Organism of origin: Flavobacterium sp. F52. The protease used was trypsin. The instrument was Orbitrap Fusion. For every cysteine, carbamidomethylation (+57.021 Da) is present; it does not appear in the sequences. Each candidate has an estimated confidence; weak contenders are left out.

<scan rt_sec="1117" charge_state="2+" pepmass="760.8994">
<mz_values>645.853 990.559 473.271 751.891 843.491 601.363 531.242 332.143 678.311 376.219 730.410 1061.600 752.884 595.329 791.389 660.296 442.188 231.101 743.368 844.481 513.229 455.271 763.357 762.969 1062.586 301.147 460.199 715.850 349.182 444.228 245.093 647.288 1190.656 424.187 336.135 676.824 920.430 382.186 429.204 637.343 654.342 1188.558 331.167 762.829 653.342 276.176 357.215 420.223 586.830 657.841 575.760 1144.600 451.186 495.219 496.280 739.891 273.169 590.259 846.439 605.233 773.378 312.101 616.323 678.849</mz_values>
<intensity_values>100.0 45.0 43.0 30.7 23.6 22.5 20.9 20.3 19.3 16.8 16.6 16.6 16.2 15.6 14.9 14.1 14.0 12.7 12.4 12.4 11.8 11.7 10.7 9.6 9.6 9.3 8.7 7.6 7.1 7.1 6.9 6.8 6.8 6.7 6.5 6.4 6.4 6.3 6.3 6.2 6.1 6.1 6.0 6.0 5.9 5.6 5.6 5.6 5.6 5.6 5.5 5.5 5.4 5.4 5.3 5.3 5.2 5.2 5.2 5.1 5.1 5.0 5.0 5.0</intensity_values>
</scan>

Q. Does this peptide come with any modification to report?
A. Modifications to report: none.

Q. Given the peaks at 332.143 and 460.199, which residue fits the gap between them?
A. It works out to 128.056, which fits glutamine (Q) (residue mass 128.059).

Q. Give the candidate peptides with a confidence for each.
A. {"TETQAFLEKPTQK": "99%"}

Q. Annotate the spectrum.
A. 231.101 b2, 332.143 b3, 376.219 y3, 442.188 b4-H2O, 460.199 b4, 473.271 y4, 513.229 b5-H2O, 531.242 b5, 595.329 y10 2+, 601.363 y5, 637.343 y11-NH3 2+, 645.853 y11 2+, 660.296 b6-H2O, 678.311 b6, 678.849 b12-H2O 2+, 730.410 y6, 751.891 precursor-H2O 2+, 773.378 b7-H2O, 791.389 b7, 843.491 y7, 920.430 b8, 990.559 y8, 1061.600 y9

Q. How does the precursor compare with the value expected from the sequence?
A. m/z calculated: 760.9014. Resulting error: -2.6 ppm.

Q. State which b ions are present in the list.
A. b2, b3, b4, b5, b6, b7 and b8.

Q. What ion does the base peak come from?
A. The peak at m/z 645.853 is assigned to y11 2+, which represents the last 11 residues (TQAFLEKPTQK), charge 2+.